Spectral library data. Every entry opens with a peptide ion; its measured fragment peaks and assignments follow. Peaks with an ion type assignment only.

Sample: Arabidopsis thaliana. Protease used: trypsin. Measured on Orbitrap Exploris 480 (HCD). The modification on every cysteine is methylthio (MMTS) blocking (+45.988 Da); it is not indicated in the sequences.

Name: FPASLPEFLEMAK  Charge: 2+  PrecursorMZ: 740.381
[120.081] 425 <imm F>, [129.102] 122 <y1-H2O>, [130.087] 61 <y1-NH3>, [141.103] 108 <internal PA-CO>, [147.113] 136 <y1>,
[169.098] 214 <internal PA>, [217.134] 239 <a2>, [218.151] 106 <y2>, [227.103] 48 <internal PE>, [238.119] 180 <internal PAS-H2O>,
[245.129] 258 <b2>, [256.130] 278 <internal PAS>, [316.167] 137 <b3>, [349.191] 110 <y3>, [369.213] 138 <internal PASL>,
[374.173] 102 <internal PEF>, [375.206] 50 <a4>, [385.188] 80 <b4-H2O>, [390.204] 37 <internal EFL>, [403.199] 135 <b4>,
[460.227] 36 <y4-H2O>, [478.234] 89 <y4>, [482.746] 89 <y8++>, [487.257] 83 <internal LPEF>, [488.290] 157 <a5>,
[498.271] 40 <b5-H2O>, [516.283] 47 <b5>, [591.319] 59 <y5>, [616.299] 136 <internal PEFLE>, [666.848] 108 <y12++>,
[738.390] 91 <y6>, [742.376] 39 <b7>, [747.339] 71 <internal PEFLEM>, [964.483] 999 <y8>, [1077.571] 81 <y9>,
[1164.604] 213 <y10>, [1235.637] 244 <y11>, [1332.684] 39 <y12>
How sure: near certain

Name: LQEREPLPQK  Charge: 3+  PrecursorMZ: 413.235
[129.103] 507 <y1-H2O>, [130.087] 231 <y1-NH3>, [147.113] 510 <y1>, [198.124] 85 <internal PQ-CO>, [226.119] 579 <internal PQ>,
[242.151] 127 <b2>, [257.162] 101 <y2-H2O>, [258.147] 111 <y2-NH3>, [275.173] 142 <y2>, [328.672] 83 <b5++>,
[355.199] 95 <y3-NH3>, [372.225] 999 <y3>, [377.200] 126 <b6++>, [498.779] 414 <y8++>, [512.248] 94 <internal EREP>,
[543.255] 133 <internal QERE>, [553.804] 76 <y9-H2O++>, [554.294] 455 <y9-NH3++>, [562.807] 416 <y9++>, [628.343] 105 <a5>,
[656.338] 273 <b5>, [725.395] 181 <a6>, [736.365] 316 <b6-NH3>, [753.390] 734 <b6>, [866.475] 121 <b7>
How sure: near certain

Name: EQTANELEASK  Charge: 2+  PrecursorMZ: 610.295
[129.102] 190 <y1-H2O>, [130.087] 101 <y1-NH3>, [145.097] 158 <internal TA-CO>, [147.113] 313 <y1>, [173.093] 105 <internal TA>,
[186.088] 51 <internal AN>, [216.135] 57 <y2-H2O>, [230.114] 54 <a2>, [234.146] 444 <y2>, [240.099] 955 <b2-H2O>,
[241.083] 201 <b2-NH3>, [243.135] 82 <internal EL>, [244.093] 190 <internal NE>, [258.109] 300 <b2>, [287.136] 73 <internal TAN>,
[297.120] 108 <internal ANE-H2O>, [305.183] 600 <y3>, [315.130] 77 <internal ANE>, [341.147] 456 <b3-H2O>, [357.177] 92 <internal NEL>,
[412.185] 88 <b4-H2O>, [416.177] 78 <internal TANE>, [416.214] 117 <y4-H2O>, [434.226] 369 <y4>, [486.219] 64 <internal NELE>,
[547.309] 374 <y5>, [658.341] 141 <y6-H2O>, [676.354] 335 <y6>, [772.386] 58 <y7-H2O>, [773.373] 140 <y7-NH3>,
[790.396] 800 <y7>, [861.434] 611 <y8>, [944.476] 100 <y9-H2O>, [945.459] 57 <y9-NH3>, [962.482] 999 <y9>,
[1073.512] 64 <y10-NH3>
How sure: near certain

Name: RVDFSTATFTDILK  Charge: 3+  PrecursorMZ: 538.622
[120.081] 999 <b2-NH3++>, [129.103] 347 <y1-H2O>, [130.087] 268 <y1-NH3>, [145.097] 70 <internal TA-CO>, [147.113] 517 <y1>,
[173.093] 68 <internal TA>, [221.129] 192 <internal TF-CO>, [231.114] 296 <internal TF-H2O>, [249.124] 600 <internal TF>, [260.198] 226 <y2>,
[294.151] 103 <b5-H2O++>, [330.166] 89 <internal TDI>, [364.152] 76 <internal FTD>, [371.205] 614 <b3>, [373.283] 126 <y3>,
[410.236] 66 <y7-H2O++>, [445.754] 64 <y8-H2O++>, [465.198] 65 <internal TFTD>, [477.235] 56 <internal FTDI>, [488.310] 98 <y4>,
[518.273] 403 <b4>, [577.311] 87 <a5>, [587.295] 360 <b5-H2O>, [589.357] 437 <y5>, [605.305] 339 <b5>,
[612.290] 95 <b11-H2O++>, [678.358] 119 <a6>, [688.342] 440 <b6-H2O>, [706.354] 332 <b6>, [736.426] 329 <y6>,
[749.398] 121 <a7>, [777.390] 248 <b7>, [837.473] 317 <y7>, [860.428] 73 <b8-H2O>, [890.499] 101 <y8-H2O>,
[908.509] 109 <y8>, [1223.577] 102 <b11-H2O>
How sure: near certain